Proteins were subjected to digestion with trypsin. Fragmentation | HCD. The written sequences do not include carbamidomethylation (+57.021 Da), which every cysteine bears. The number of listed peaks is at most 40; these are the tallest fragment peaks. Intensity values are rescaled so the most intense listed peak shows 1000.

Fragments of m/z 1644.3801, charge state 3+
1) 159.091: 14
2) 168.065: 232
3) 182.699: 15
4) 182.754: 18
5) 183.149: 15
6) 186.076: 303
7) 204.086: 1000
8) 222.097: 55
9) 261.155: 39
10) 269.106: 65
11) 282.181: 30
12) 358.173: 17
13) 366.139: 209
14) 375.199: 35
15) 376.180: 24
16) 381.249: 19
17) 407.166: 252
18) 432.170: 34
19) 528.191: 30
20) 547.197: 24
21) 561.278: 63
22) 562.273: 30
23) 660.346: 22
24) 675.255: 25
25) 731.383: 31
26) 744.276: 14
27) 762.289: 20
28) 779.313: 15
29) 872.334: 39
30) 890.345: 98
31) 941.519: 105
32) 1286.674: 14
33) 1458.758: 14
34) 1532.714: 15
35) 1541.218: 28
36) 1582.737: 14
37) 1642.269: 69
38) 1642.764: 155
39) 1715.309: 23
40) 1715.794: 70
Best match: unassigned